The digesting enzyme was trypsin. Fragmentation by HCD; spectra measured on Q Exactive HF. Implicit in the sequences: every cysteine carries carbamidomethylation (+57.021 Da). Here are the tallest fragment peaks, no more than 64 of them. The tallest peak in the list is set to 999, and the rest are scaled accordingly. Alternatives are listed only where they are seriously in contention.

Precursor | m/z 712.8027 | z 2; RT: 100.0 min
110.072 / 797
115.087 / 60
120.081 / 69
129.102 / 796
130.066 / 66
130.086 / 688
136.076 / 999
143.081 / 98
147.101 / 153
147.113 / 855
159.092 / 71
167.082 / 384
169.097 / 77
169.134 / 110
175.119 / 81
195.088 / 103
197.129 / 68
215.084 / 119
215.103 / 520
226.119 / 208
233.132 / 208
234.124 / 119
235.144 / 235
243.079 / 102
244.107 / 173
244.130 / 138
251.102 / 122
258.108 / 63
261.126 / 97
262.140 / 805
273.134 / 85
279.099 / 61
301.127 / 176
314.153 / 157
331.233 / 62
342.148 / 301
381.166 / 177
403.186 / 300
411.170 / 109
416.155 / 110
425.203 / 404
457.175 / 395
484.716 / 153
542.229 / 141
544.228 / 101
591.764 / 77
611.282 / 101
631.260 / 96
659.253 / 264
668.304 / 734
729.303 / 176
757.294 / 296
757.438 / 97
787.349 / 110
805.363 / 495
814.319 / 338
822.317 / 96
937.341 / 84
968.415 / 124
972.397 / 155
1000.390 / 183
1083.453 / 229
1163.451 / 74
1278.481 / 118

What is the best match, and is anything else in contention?
[Gln->pyro-Glu]-QMVDYHGWYDK
Estimated probability: 99%

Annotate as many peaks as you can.
147.113 -> y1 | 262.140 -> y2 | 425.203 -> y3 | 611.282 -> y4 | 668.304 -> y5 | 805.363 -> y6 | 403.186 -> y6^2+ | 484.716 -> y7^2+ | 1083.453 -> y8 | 542.229 -> y8^2+ | 591.764 -> y9^2+ | 243.079 -> b2 | 342.148 -> b3 | 457.175 -> b4 | 757.294 -> b6 | 814.319 -> b7 | 1000.390 -> b8 | 1163.451 -> b9 | 1278.481 -> b10 | 129.102 -> y1-18 | 130.086 -> y1-17 | 244.130 -> y2-18 | 787.349 -> y6-18 | 215.084 -> a2 | 314.153 -> a3 | 729.303 -> a6 | 972.397 -> a8 | 195.088 -> int HG | 215.103 -> int VD | 244.107 -> int GW | 251.102 -> int DY-28 | 273.134 -> int YH-28 | 279.099 -> int DY | 301.127 -> int YH | 381.166 -> int HGW | 416.155 -> int DYH | 544.228 -> int YHGW | 110.072 -> imm. H | 136.076 -> imm. Y | 159.092 -> imm. W

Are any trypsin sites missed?
Missed cleavages: none.